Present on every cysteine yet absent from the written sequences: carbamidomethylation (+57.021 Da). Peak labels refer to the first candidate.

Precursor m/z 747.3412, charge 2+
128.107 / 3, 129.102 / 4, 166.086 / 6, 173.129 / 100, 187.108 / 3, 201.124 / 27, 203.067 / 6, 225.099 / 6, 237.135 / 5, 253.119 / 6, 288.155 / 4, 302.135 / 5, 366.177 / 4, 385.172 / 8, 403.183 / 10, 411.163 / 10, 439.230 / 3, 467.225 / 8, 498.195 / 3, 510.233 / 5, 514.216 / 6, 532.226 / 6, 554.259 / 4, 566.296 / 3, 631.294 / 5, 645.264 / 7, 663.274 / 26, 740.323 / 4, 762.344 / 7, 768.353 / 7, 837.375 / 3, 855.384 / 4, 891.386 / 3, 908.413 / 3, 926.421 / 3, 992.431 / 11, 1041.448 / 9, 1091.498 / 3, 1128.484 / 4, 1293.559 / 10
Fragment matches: 166.086 -> y1, 253.119 -> y2, 663.274 -> y6, 762.344 -> y7, 891.386 -> y8, 992.431 -> y9, 1091.498 -> y10, 1293.559 -> y12, 201.124 -> b2, 288.155 -> b3, 403.183 -> b4, 645.264 -> y6-H2O, 385.172 -> b4-H2O, 173.129 -> a2, 203.067 -> int SD, 225.099 -> int HS, 237.135 -> int VH, 302.135 -> int SDV, 366.177 -> int EVH, 411.163 -> int HSAD, 467.225 -> int TEVH
Leading candidate: SISDVTEVHSADSF
Est. probability: 0.99
Modified residues: none; Chemical formula: C63H96N16O26; Error: -0.2 ppm; Share of listed intensity explained: 77%; Bond coverage: 9 of 13; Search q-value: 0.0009; Order not fixed by the main ion series: S1-I2, H9-D12

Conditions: Sample organism: Caenorhabditis elegans. Sample conditions: strain: syp-4::ha(ie29); gfp::cosa-1(meIs8); genotype: HA-tagged SYP-4, GFP-tagged COSA-1; material: meiotic nuclei from germline; time: young adult (48 hours after L1); medium: peptone-enriched nematode growth medium with E. coli OP50; treatment: bait: anti-HA antibody (SYP-4::HA); extract: anti-HA immunoprecipitation, in-gel digestion. Cleavage enzyme: chymotrypsin.